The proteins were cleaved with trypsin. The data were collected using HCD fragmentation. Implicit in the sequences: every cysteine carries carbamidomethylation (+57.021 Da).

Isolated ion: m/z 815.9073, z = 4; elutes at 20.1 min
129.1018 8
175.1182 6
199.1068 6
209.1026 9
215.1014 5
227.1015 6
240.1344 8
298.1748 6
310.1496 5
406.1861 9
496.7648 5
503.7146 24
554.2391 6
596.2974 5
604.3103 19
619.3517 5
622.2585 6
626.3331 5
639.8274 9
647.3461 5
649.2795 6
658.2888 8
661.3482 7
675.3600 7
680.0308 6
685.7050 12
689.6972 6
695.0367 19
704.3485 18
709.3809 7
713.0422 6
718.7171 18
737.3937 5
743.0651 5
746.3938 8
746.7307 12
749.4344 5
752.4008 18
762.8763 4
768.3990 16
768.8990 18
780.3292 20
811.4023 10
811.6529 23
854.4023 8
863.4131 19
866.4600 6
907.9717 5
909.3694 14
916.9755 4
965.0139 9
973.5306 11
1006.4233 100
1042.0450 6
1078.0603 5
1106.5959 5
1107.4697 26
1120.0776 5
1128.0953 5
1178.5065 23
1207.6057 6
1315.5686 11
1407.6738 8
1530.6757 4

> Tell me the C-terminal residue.
R = arginine.

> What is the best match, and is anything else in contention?
  VDIHRKENSGAAEKPVTIHATPEGTSEACR [very high, 99%]

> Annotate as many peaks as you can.
m/z 1006.42: y(9)
m/z 1107.47: y(10)
m/z 503.71: y(9)^2
m/z 811.65: p-17^4
m/z 1178.51: y(11)
m/z 780.33: y(7)
m/z 695.04: b(19)^3
m/z 604.31: b(11)^2
m/z 863.41: y(16)^2
m/z 752.40: b(21)^3
m/z 718.72: b(20)^3
m/z 768.90: b(14)^2 M+1
m/z 704.35: b(13)^2
m/z 768.40: b(14)^2
m/z 909.37: y(8)
m/z 1315.57: y(12)
m/z 973.53: b(18)^2
m/z 811.40: p-18^4
m/z 209.10: int(HA)
m/z 639.83: b(12)^2
m/z 965.01: b(18)-17^2
m/z 406.19: y(3)
m/z 658.29: y(12)^2
m/z 854.40: y(16)-18^2
m/z 175.12: y(1)
m/z 1042.05: b(19)^2
m/z 622.26: y(5)
m/z 554.24: y(10)^2
m/z 298.17: int(PVT)
m/z 649.28: y(12)-18^2
m/z 1207.61: b(11)
m/z 866.46: b(16)^2
m/z 227.10: int(PE)
m/z 199.11: int(TP)
m/z 749.43: b(6)
m/z 496.76: b(8)^2
m/z 215.10: b(2)
m/z 1128.10: b(21)^2
m/z 907.97: b(17)-18^2
m/z 310.15: int(HAT)
m/z 619.35: int(PVTIHA)
m/z 916.98: b(17)^2

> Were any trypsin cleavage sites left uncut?
Yes, 2: after R5 and K6.

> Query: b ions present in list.
b2, b6, b8, b11, b12, b13, b14, b16, b17, b18, b19, b20 and b21.